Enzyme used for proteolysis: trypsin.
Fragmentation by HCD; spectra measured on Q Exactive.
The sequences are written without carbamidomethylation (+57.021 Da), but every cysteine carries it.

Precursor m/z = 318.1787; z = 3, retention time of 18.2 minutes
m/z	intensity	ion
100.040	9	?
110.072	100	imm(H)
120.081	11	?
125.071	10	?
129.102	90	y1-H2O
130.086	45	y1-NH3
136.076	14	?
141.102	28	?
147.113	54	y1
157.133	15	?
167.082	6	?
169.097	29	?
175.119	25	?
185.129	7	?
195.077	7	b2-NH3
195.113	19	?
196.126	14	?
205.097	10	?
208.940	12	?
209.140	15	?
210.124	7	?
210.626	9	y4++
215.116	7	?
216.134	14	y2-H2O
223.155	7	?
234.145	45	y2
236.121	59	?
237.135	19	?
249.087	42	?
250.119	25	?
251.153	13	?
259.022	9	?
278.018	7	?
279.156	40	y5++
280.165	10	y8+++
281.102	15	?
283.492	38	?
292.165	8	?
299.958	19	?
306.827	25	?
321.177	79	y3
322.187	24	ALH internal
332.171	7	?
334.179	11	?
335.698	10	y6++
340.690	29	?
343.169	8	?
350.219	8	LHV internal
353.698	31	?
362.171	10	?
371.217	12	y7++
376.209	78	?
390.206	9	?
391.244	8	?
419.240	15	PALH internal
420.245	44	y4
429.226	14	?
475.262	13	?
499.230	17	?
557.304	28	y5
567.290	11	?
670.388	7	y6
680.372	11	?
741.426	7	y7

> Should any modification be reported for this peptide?
Modifications to report: none.

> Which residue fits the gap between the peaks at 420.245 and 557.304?
Difference 137.059, in line with histidine (H) (residue mass 137.059).

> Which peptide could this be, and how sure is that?
NPALHVSSK - firm, 99%